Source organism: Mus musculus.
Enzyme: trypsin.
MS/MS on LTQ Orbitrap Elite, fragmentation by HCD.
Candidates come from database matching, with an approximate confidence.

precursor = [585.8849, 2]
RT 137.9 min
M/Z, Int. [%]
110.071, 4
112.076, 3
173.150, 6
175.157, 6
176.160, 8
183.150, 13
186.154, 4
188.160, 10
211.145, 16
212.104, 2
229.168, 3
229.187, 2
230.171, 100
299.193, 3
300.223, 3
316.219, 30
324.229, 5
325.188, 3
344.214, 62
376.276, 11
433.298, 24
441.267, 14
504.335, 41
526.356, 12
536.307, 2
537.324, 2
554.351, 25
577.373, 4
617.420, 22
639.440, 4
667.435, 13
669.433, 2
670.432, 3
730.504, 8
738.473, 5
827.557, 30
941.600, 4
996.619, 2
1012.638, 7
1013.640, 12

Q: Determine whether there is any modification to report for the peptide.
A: Yes: a TMT 6/10/11-plex tag on the N-terminus and a TMT 6/10/11-plex tag on K7.

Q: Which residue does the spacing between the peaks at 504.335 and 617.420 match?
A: gap=113.085; residue=leucine or isoleucine (L/I); residue mass=113.084

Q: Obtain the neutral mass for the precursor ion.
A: Taking the proton mass 1.00728 off the m/z and then multiplying by 2 gives 1169.755 Da.

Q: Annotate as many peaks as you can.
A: 376.276 is y1+, 433.298 is y2+, 504.335 is y3+, 617.420 is y4+, 730.504 is y5+, 827.557 is y6+, 344.214 is b1+, 441.267 is b2+, 554.351 is b3+, 667.435 is b4+, 738.473 is b5+, 537.324 is b3-NH3+, 316.219 is a1+, 526.356 is a3+, 639.440 is a4+, 577.373 is p-NH3++, 183.150 is int PL-CO, 211.145 is int PL, 324.229 is int PLI, 230.171 is tag ion

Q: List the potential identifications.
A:
1. [TMT6plex]-NPLIAGK[TMT6plex] - 99%

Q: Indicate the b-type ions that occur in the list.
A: b1, b2, b3, b4 and b5.

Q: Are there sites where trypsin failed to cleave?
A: Zero.

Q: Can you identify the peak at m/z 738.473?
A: The annotation at m/z 738.473 is b5+, which stands for the first 5 residues (NPLIA), charge 1+.